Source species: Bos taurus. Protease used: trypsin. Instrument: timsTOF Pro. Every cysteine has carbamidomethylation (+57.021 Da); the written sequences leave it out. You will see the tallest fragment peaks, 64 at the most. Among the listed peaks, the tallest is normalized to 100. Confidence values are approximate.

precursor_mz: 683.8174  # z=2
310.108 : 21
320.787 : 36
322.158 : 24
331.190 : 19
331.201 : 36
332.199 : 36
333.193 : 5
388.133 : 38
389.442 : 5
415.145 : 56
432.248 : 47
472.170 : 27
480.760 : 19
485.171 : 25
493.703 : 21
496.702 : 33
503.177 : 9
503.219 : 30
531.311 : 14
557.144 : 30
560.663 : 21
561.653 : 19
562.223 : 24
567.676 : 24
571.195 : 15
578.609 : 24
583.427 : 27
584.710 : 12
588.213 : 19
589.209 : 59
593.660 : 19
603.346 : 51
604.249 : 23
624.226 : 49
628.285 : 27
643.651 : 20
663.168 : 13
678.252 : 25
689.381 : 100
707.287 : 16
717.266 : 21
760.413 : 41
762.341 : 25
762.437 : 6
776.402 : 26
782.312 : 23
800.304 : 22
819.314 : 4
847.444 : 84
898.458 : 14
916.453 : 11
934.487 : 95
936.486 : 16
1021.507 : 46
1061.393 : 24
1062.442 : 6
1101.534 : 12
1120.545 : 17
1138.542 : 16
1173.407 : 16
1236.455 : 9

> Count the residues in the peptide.
It contains 14 residues.

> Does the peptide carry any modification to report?
No modification to report.

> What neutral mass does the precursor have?
1365.620 Da = 2 × (m/z − 1.00728).

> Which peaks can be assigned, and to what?
- 331.201: y(3) +PSK
- 432.248: y(4) +T
- 531.311: y(5) +V
- 689.381: y(7) +SA
- 760.413: y(8) +A
- 847.444: y(9) +S
- 934.487: y(10) +S
- 1021.507: y(11) +S
- 678.252: b(7)
- 916.453: y(10)-H2O
- 415.145: b(4)-H2O
- 589.209: b(6)-H2O

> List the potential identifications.
ETDSSSASAVTPSK
Certainty: 0.99

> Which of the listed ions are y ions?
y3, y4, y5, y7, y8, y9, y10 and y11.

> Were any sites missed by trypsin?
Missed sites: 0.